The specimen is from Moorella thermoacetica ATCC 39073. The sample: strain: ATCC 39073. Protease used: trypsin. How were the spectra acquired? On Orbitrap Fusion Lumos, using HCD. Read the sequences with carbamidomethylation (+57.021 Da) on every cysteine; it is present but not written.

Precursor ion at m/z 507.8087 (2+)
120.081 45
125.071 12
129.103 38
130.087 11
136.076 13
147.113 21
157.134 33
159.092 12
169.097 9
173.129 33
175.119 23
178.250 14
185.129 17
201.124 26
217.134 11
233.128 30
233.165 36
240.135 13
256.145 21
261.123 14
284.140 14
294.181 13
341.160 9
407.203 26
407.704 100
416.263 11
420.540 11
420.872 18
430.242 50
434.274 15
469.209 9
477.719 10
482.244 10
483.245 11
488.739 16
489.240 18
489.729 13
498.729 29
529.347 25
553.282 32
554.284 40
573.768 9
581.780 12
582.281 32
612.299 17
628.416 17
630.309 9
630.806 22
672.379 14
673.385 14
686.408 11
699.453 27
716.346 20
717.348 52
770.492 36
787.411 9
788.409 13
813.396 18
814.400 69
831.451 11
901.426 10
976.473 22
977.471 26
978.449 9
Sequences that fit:
1. FPAAVIAAVR - strong, 90%
PTMs: none; Formula: C48H79N13O11; Theoretical neutral mass: 1013.6022 Da; Matched intensity: 15%; Cleavages seen: 7 of 9; Protein match: Metal dependent phosphohydrolase (Moth_2150, Q2RGK0); Residues: 604-613; Measured neutral mass: 1013.603 Da; Stretches of unproven order: A7-V9
Assignments:
175.12 → y1
416.26 → y4
529.35 → y5
628.42 → y6
699.45 → y7
770.49 → y8
434.27 → y9++
217.13 → a2
120.08 → Imm-F
Further peaks fit a co-eluting peptide: LSPYAGMFK, 2+, precursor 507.26. Ions: y1 147.11, b2 201.12, y2 294.18, y4 482.24, y5 553.28, y6 716.35, y7 813.40